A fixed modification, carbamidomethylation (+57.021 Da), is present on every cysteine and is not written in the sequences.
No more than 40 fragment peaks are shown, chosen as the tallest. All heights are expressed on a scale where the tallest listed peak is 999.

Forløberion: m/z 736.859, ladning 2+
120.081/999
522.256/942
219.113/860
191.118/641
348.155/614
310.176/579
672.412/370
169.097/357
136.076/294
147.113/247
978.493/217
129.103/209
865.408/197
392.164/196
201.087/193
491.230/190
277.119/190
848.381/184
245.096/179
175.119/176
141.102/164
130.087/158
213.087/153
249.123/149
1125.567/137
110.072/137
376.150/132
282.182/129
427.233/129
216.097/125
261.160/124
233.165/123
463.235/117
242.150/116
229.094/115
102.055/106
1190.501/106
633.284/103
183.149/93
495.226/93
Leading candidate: FAEFLQSQPDYK 99%
Calculated mass: 1471.6983 Da
Share of listed intensity explained: 76%
Bond coverage: 7 of 11
Taxon: Caenorhabditis elegans
Fragment ions: imm(E) (102.055), imm(F) (120.081), y1-H2O+ (129.103), y1-NH3+ (130.087), imm(Y) (136.076), y1+ (147.113), a2+ (191.118), internal AE (201.087), internal PD (213.087), internal QS (216.097), b2+ (219.113), internal FL-CO (233.165), internal LQ (242.150), internal EF-CO (249.123), internal FL (261.160), internal EF (277.119), y2+ (310.176), b3+ (348.155), internal PDY (376.150), b4+ (495.226), y4+ (522.256), y5-NH3+ (633.284), y7-NH3+ (848.381), y7+ (865.408), y8+ (978.493), y9+ (1125.567)

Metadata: Species listed for the study: Caenorhabditis elegans and Homo sapiens. Protease: trypsin. Spectra were recorded on Q Exactive HF using HCD fragmentation.